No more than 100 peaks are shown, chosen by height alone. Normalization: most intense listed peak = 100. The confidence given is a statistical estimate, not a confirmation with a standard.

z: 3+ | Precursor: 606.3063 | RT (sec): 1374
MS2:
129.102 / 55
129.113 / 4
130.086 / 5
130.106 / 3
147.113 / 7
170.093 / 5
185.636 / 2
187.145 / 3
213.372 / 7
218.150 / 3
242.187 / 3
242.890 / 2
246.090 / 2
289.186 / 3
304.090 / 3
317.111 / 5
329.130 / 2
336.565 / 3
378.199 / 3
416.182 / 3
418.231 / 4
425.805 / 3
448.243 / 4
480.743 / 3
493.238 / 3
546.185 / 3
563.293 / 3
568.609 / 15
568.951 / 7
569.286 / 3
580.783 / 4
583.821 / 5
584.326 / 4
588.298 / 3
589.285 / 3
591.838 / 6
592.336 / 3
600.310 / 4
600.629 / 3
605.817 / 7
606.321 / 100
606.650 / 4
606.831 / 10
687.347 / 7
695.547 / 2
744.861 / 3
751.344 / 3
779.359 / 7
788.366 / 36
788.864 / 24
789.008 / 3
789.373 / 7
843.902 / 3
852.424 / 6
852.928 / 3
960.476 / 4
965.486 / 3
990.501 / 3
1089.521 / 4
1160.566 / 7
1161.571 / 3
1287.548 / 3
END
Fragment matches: y1-H2O 129.102 | imm(R) 129.113 | y1-NH3 130.086 | y1-H2O 13C 130.106 | y1 147.113 | y2 218.150 | b2 242.187 | y3 289.186 | int SDN 317.111 | int SDNV 416.182 | y4 418.231 | y9++ 480.743 | y16+++ 568.609 | y11++ 580.783 | prec-H2O+++ 600.310 | prec-NH3+++ 600.629 | y13++ 687.347 | y14++ 744.861 | y15-H2O++ 779.359 | y15++ 788.366 | y15++ 13C 788.864 | y15++ 13C2 789.373 | y16-NH3++ 843.902 | y16++ 852.424 | y16++ 13C 852.928 | y9 960.476 | y10 1089.521 | y11 1160.566 | y11 13C 1161.571
Candidates:
* IKSDNVAEAAERDEAAK [99%]
Mods: none | Chemical formula: C74H125N23O30 | Mass error: +0.4 ppm | Intensity explained: 52% | Bond coverage: 11 of 16 | Precursor neutral mass: 1815.897 Da | Stretches of unproven order: N5-V6, A9-D13

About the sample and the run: Origin (species): Maribacter sp. MAR_2009_72. The study asks how particle-associated Maribacter strains degrade laminarin without a canonical polysaccharide utilization locus. Maribacter sp. MAR_2009_72 was grown on limiting casamino acids alone or with added laminarin, glucose or galactose, in triplicate cultures, and whole-cell proteomes were compared. Sample details: strain: MAR_2009_72 (DSM 29384); material: cells; medium: HaHa_100V with 0.3 g/L casamino acids; treatment: galactose; dose: 2 g/L; time: harvest at OD600 0.25. Protein digestion was performed with trypsin. MS instrument: Q Exactive HF | fragmentation: HCD.